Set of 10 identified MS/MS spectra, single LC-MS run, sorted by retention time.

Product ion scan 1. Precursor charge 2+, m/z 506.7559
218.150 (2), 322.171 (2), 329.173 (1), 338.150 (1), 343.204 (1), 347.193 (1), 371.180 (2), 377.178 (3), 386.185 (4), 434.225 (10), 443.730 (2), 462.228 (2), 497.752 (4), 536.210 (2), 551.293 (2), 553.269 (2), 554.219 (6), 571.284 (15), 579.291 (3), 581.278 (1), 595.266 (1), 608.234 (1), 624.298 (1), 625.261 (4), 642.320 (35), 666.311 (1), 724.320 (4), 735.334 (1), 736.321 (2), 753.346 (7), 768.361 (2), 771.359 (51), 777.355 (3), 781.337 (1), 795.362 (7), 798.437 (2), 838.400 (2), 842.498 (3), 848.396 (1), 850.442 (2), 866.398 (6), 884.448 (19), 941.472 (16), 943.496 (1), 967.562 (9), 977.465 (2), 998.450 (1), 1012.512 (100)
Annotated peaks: 1012.512 [parent] | 771.359 [y7] | 642.320 [y6] | 884.448 [y8] | 941.472 [y9] | 571.284 [y5] | 434.225 [y4] | 795.362 [b8] | 753.346 [y7-H2O] | 866.398 [b9] | 497.752 [parent-H2O 2+] | 386.185 [y7 2+] | 777.355 [b8-H2O] | 377.178 [y7-H2O 2+] | 579.291 [b6] | 553.269 [y5-H2O] | 838.400 [a9] | 218.150 [y2] | 551.293 [a6] | 462.228 [y9-H2O 2+] | 848.396 [b9-H2O] | 347.193 [y3]
Peptide: AGIEAHSEAK
Conf.: 0.99
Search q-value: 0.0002
Protein match: Calcium uniporter regulatory subunit MCUb, mitochondrial (MCUB, Q9NWR8)
Observed mass: 1011.497 Da
Order not fixed by the main ion series: none

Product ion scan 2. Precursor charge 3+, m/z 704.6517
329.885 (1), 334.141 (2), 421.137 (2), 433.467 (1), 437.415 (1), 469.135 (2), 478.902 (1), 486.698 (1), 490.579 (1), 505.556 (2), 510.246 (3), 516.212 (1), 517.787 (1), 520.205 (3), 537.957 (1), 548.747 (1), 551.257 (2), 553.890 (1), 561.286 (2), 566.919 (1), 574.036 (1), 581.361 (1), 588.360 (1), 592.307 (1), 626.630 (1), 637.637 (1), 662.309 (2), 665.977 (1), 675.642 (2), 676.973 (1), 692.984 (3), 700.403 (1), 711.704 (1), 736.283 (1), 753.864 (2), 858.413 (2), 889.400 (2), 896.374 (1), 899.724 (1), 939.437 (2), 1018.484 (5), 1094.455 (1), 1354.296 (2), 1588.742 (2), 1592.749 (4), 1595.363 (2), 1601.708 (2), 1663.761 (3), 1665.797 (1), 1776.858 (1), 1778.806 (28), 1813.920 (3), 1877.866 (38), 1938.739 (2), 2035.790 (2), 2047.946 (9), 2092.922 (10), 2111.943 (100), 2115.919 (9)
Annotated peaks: 2111.943 [parent] | 1877.866 [y16] | 1778.806 [y15] | 1018.484 [y8] | 1592.749 [y13] | 1663.761 [y14] | 520.205 [b5] | 334.141 [b3] | 939.437 [y16 2+] | 675.642 [y17 3+] | 551.257 [y4] | 736.283 [b7] | 1094.455 [b10] | 626.630 [y16 3+]
Peptide: SM[Oxidation]VDASEEKTPEQIM[Oxidation]QEK
Conf.: 0.90
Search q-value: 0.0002
Protein match: Centromere protein H (CENPH, Q9H3R5)
Observed mass: 2110.933 Da
Order not fixed by the main ion series: S6-E7, E8-T10, P11-I14, M15-K18

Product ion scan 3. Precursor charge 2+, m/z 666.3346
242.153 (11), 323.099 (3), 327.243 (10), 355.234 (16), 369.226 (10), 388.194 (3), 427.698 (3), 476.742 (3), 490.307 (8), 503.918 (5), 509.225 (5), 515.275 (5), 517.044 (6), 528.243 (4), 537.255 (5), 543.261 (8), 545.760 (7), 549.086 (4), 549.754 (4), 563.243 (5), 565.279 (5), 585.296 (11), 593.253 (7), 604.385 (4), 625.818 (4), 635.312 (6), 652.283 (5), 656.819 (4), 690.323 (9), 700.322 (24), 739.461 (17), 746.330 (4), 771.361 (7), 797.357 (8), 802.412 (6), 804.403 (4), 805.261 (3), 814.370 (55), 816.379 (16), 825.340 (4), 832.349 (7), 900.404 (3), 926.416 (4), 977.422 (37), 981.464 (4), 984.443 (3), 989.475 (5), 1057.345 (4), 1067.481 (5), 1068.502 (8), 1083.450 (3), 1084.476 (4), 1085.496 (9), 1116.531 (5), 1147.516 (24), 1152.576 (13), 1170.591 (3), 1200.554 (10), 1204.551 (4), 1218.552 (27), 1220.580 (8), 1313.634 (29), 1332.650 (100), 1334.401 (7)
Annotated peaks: 814.370 [y7] | 977.422 [y8] | 1218.552 [y11] | 700.322 [y6] | 1147.516 [y10] | 816.379 [b8-H2O] | 355.234 [b4] | 585.296 [y5] | 242.153 [b3] | 369.226 [y3] | 1200.554 [y11-H2O] | 797.357 [y7-NH3] | 545.760 [y9 2+] | 537.255 [y9-NH3 2+]
Peptide: IAGLYNDSEPPR
Conf.: 0.99
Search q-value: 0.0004
Protein match: SAGA-associated factor 29 (SGF29, Q96ES7)
Observed mass: 1330.655 Da
Order not fixed by the main ion series: S8-E9, P10-R12

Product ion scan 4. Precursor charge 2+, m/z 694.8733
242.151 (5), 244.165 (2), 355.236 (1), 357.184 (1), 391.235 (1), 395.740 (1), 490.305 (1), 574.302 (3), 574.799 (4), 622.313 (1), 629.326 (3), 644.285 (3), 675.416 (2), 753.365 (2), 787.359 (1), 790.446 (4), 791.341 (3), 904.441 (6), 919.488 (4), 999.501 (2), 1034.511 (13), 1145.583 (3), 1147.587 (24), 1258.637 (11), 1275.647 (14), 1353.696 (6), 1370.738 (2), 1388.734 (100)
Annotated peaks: 1388.734 [parent] | 1147.587 [y10] | 1275.647 [y11] | 1034.511 [y9] | 1258.637 [y11-NH3] | 242.151 [b2] | 790.446 [y7] | 919.488 [y8] | 629.326 [y11-H2O 2+] | 574.302 [y10 2+] | 1145.583 [b10] | 244.165 [y2] | 675.416 [y6] | 355.236 [b3] | 391.235 [y3] | 490.305 [y4]
Peptide: IQIDEDGKVFPK
Conf.: 0.99
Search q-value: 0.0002
Protein match: Centromere protein P (CENPP, Q6IPU0)
Observed mass: 1387.732 Da
Order not fixed by the main ion series: G7-K8, P11-K12

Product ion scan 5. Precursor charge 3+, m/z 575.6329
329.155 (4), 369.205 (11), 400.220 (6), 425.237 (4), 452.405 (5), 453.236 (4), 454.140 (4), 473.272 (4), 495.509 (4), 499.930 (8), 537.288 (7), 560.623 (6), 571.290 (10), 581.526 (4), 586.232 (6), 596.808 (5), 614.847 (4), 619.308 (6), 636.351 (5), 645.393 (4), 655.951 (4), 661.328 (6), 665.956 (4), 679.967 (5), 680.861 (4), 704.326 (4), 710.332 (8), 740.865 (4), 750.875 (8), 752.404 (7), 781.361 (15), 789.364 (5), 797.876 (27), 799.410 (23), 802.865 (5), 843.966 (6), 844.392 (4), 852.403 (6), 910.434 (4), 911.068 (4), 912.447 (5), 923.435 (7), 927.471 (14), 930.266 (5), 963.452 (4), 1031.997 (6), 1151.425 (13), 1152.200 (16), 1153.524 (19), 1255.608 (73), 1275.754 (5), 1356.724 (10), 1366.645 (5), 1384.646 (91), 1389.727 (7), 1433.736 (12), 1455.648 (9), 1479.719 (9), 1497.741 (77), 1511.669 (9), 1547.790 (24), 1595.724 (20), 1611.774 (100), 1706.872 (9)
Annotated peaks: 1611.774 [y13] | 1384.646 [y11] | 1497.741 [y12] | 1255.608 [y10] | 797.876 [y13-NH3 2+] | 799.410 [y6] | 781.361 [b7-NH3] | 927.471 [y7] | 1433.736 [y12-CH4SO] | 1479.719 [y12-H2O] | 537.288 [y4] | 619.308 [y10-H2O 2+] | 636.351 [y5] | 1366.645 [y11-H2O] | 740.865 [y12-NH3 2+] | 910.434 [y7-NH3] | 453.236 [b4-NH3]
Peptide: INLEDNVQYVSM[Oxidation]RK
Conf.: 0.90
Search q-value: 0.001
Protein match: Transcription factor E2F6 (E2F6, O75461)
Observed mass: 1723.877 Da
Order not fixed by the main ion series: D5-V7, S11-K14

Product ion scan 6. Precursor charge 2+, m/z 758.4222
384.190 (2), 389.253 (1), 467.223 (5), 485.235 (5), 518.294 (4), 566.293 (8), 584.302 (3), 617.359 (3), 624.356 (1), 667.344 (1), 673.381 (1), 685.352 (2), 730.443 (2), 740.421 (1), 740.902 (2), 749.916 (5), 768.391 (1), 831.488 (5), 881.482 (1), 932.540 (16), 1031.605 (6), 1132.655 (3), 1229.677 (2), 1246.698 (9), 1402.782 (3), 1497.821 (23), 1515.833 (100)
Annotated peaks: 1515.833 [parent] | 932.540 [y8] | 566.293 [b5-H2O] | 1031.605 [y9] | 749.916 [parent-NH3 2+] | 467.223 [b4-H2O] | 485.235 [b4] | 831.488 [y7] | 584.302 [b5] | 730.443 [y6] | 685.352 [b6] | 667.344 [b6-H2O] | 768.391 [b7-H2O]
Peptide: LQDQVTTSLELLR
Conf.: 0.90
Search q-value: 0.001
Observed mass: 1514.830 Da
Order not fixed by the main ion series: L1-Q4, S8-R13

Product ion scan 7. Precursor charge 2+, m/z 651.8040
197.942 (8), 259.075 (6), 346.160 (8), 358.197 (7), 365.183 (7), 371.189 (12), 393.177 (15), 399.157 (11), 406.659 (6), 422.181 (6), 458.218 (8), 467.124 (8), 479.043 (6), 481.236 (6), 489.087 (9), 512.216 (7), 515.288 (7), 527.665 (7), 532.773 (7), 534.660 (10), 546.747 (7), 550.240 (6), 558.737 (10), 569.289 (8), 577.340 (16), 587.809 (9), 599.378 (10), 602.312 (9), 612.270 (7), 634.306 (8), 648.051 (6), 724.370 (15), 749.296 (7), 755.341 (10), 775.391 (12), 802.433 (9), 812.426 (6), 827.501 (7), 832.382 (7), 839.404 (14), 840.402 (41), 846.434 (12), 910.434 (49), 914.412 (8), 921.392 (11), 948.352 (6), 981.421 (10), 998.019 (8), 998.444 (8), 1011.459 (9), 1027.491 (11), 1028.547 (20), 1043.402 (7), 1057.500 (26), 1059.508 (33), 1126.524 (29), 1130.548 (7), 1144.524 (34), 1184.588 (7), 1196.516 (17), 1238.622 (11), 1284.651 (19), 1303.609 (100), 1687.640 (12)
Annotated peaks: 910.434 [y8] | 1144.524 [y10] | 1126.524 [y10-H2O] | 1057.500 [y9] | 577.340 [y5] | 393.177 [b4] | 724.370 [y6] | 839.404 [y7] | 846.434 [y8-CH4SO] | 467.124 [int(DM[Oxidation]M[Oxidation]G)] | 1043.402 [b10] | 365.183 [a4]
Peptide: ASSFADM[Oxidation]M[Oxidation]GILK
Conf.: 0.99
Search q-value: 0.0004
Protein match: Mitochondrial fission regulator 1-like (MTFR1L, Q9H019)
Observed mass: 1301.593 Da
Order not fixed by the main ion series: A1-S2, M8-I10, L11-K12

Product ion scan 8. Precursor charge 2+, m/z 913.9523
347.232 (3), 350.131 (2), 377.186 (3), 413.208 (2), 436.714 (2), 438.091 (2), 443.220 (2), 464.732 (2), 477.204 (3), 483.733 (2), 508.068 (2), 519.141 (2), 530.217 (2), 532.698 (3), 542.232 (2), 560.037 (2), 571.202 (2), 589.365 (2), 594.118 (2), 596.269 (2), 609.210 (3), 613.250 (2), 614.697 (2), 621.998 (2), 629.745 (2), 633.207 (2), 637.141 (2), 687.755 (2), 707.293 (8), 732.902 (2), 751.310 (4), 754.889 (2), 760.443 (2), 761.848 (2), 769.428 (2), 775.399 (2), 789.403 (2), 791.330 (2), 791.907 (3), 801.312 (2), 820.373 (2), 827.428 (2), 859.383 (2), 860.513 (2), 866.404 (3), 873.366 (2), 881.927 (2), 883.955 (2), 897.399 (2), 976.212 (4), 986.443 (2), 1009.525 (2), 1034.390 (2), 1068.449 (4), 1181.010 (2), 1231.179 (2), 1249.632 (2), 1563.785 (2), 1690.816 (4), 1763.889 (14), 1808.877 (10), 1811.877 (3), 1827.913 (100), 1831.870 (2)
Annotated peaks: 707.293 [b6] | 1068.449 [b9] | 477.204 [b4] | 347.232 [y3] | 820.373 [b7] | 1249.632 [y11] | 1563.785 [y14-NH3]
Peptide: M[Oxidation]VETTELM[Oxidation]TGNIQSLK
Conf.: 0.90
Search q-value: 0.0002
Protein match: Centromere protein Q (CENPQ, Q7L2Z9)
Observed mass: 1825.890 Da
Order not fixed by the main ion series: M1-T4, M8-T9, G10-Q13, S14-K16

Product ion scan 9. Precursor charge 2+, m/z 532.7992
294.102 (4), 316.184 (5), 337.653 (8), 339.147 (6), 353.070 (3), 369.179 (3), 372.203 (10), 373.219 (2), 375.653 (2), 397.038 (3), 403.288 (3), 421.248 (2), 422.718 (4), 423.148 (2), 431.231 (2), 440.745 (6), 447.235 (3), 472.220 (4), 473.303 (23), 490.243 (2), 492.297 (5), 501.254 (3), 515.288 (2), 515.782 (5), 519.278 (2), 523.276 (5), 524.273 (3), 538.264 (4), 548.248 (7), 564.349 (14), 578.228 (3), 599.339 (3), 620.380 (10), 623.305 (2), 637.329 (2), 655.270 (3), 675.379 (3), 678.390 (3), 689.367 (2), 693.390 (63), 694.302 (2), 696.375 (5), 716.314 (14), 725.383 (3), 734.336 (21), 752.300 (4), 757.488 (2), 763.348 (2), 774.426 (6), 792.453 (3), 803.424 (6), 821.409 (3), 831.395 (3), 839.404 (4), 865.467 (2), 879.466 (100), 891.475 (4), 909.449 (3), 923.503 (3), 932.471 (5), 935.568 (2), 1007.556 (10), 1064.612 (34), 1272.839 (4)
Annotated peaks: 879.466 [y6] | 693.390 [y5] | 564.349 [y4] | 372.203 [b3] | 1007.556 [y7] | 501.254 [b4] | 675.379 [y5-H2O] | 519.278 [int(EYLI)] | 431.231 [y6-H2O 2+]
Peptide: GKWEYLIR
Conf.: 0.90
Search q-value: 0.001
Protein match: Chromodomain Y-like protein 2 (CDYL2, Q8N8U2)
Observed mass: 1063.584 Da
Order not fixed by the main ion series: Y5-R8

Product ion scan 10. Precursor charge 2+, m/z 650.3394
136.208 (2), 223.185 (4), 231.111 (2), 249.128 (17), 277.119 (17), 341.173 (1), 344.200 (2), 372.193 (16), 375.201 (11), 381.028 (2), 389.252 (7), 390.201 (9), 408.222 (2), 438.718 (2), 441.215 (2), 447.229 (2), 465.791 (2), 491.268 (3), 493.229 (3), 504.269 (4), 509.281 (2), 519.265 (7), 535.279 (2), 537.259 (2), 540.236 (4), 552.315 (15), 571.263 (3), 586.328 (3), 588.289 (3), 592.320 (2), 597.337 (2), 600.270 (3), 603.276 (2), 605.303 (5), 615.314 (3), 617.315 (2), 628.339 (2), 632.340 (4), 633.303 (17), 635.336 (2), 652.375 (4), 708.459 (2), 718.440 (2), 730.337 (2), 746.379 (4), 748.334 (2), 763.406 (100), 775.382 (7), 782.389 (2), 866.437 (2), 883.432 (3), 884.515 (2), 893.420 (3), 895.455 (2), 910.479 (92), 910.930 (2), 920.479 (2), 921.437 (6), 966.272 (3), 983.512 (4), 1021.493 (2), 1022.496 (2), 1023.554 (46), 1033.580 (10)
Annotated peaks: 763.406 [y6] | 910.479 [y7] | 1023.554 [y8] | 249.128 [a2] | 633.303 [b5-H2O] | 277.119 [b2] | 372.193 [b3-H2O] | 552.315 [y4] | 375.201 [int(LFN)] | 390.201 [b3] | 519.265 [b4-H2O] | 389.252 [y3] | 632.340 [y5-NH3] | 746.379 [y6-NH3] | 893.420 [b7-H2O] | 535.279 [y4-NH3] | 447.229 [y7-NH3 2+]
Peptide: EFLFNPYLTR
Conf.: 0.99
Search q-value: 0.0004
Observed mass: 1298.664 Da
Order not fixed by the main ion series: E1-F2, N5-P6, L8-R10

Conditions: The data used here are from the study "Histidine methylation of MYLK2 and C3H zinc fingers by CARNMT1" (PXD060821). The study's record names Caenorhabditis elegans and Homo sapiens. Acetone-precipitated or gel-excised proteins, reduced/alkylated, trypsin or Lys-C digested, ZipTip C18 cleanup; nanoElute C18 Aurora column, 30 min gradient, timsTOF Pro DDA top 10. Sample details: strain: Flp-In T-REx 293 (HEK293-derived). The digesting enzyme was trypsin. These spectra were measured on timsTOF Pro.